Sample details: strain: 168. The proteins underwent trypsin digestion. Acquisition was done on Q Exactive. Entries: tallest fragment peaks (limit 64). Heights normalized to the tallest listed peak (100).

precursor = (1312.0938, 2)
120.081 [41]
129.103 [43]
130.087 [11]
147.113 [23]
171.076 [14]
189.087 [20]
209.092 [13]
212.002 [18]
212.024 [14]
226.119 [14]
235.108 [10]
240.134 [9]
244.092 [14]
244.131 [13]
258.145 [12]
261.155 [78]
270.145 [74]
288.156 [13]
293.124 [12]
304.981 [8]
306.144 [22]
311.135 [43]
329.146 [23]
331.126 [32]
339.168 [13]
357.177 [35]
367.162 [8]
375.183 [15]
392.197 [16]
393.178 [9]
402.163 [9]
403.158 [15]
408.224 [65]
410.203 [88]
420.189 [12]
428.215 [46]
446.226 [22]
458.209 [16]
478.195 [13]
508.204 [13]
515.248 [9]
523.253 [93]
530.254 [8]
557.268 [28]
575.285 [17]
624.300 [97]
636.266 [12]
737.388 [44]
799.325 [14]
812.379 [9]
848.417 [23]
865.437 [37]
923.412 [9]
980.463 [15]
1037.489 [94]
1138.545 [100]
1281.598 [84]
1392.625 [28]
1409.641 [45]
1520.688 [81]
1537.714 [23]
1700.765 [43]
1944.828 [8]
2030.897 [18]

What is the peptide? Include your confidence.
STVSAFSEQYQQETGDQLTDFNK - near certain, 99%

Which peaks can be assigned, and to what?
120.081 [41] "imm F"
129.103 [43] "y1-H2O+"
130.087 [11] "y1-NH3+"
147.113 [23] "y1+"
171.076 [14] "b2-H2O+"
189.087 [20] "b2+"
209.092 [13] "?"
212.002 [18] "?"
212.024 [14] "?"
226.119 [14] "?"
235.108 [10] "internal-FS"
240.134 [9] "internal-VSA-H2O"
244.092 [14] "internal-DQ"
244.131 [13] "y2-NH3+"
258.145 [12] "internal-VSA"
261.155 [78] "y2+"
270.145 [74] "b3-H2O+"
288.156 [13] "b3+"
293.124 [12] "?"
304.981 [8] "?"
306.144 [22] "internal-SAF"
311.135 [43] "?"
329.146 [23] "?"
331.126 [32] "?"
339.168 [13] "?"
357.177 [35] "b4-H2O+"
367.162 [8] "?"
375.183 [15] "b4+"
392.197 [16] "?"
393.178 [9] "internal-SAFS"
402.163 [9] "internal-TGDQ"
403.158 [15] "?"
408.224 [65] "y3+"
410.203 [88] "?"
420.189 [12] "internal-QYQ"
428.215 [46] "b5-H2O+"
446.226 [22] "b5+"
458.209 [16] "?"
478.195 [13] "internal-TDFN"
508.204 [13] "internal-SEQY"
515.248 [9] "?"
523.253 [93] "y4+"
530.254 [8] "?"
557.268 [28] "?"
575.285 [17] "b6-H2O+"
624.300 [97] "y5+"
636.266 [12] "?"
737.388 [44] "y6+"
799.325 [14] "?"
812.379 [9] "?"
848.417 [23] "y7-NH3+"
865.437 [37] "y7+"
923.412 [9] "?"
980.463 [15] "y8+"
1037.489 [94] "y9+"
1138.545 [100] "y10+"
1281.598 [84] "?"
1392.625 [28] "?"
1409.641 [45] "?"
1520.688 [81] "?"
1537.714 [23] "?"
1700.765 [43] "?"
1944.828 [8] "?"
2030.897 [18] "y17+"